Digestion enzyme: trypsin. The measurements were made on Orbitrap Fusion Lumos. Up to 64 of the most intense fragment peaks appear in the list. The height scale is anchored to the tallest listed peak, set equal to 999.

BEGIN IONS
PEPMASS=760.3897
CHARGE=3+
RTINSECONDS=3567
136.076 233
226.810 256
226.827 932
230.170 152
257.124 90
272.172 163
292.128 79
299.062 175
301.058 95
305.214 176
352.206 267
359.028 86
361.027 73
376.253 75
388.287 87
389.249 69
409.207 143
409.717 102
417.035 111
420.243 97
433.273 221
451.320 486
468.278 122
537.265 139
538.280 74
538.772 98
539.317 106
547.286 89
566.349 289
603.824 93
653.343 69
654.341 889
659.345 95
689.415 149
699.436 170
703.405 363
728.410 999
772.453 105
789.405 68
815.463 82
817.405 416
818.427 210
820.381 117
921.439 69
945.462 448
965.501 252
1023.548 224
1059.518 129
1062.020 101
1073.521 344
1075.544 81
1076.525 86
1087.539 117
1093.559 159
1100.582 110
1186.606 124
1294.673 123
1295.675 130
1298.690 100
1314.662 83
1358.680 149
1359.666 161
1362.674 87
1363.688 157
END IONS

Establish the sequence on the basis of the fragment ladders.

The precursor's neutral mass is 2278.147 Da, given m/z 760.3897 and charge 3+.

In the y series, reading runs from the C-terminus and begins at water plus a proton (19.018):
y1 451.320: +432.302 = K(+304.21)
y2 566.349: +115.029 = D
y3 703.405: +137.056 = H
y4 818.427: +115.022 = tentatively D
y5 965.501: +147.074 = F
y6 1093.559: +128.058 = Q
Interval from the last y ion to the full peptide (MH+): 1185.60 = a stretch that the mass alone does not identify

b ladder from the N-terminus, baseline proton = 1.007:
b1 468.278: +467.271 = Y with the terminal +304.21
b2 539.317: +71.039 = A
b3 654.341: +115.024 = D
b4 817.405: +163.064 = Y
b5 945.462: +128.057 = Q
b6 1073.521: +128.059 = Q
b7 1186.606: +113.085 = L/I
b8 1314.662: +128.056 = Q

That gives [TMTpro]-YADYQQLQF<115.022>HDK[TMTpro]; these steps do not settle the rest. Read L as L or I.

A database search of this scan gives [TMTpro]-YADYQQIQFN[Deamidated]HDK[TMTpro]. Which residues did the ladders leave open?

115.022: N[Deamidated], 115.027 by calculation
Peptide mass: 2278.152 Da (calculated).

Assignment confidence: high, 99%
Ions assigned:
imm Y	136.076
internal-QQ	257.124
internal-YQ	292.128
whole tag	305.214
y3 2+	352.206
y4 2+	409.717
y1	451.320
b1	468.278
y6-H2O 2+	538.280
y6-NH3 2+	538.772
b2	539.317
y6 2+	547.286
y2	566.349
y7 2+	603.824
b3	654.341
y8-NH3 2+	659.345
y3	703.405
a4	789.405
b4	817.405
y4	818.427
b5	945.462
y5	965.501
b6	1073.521
y6-H2O	1075.544
y6-NH3	1076.525
y6	1093.559
b7	1186.606
b8	1314.662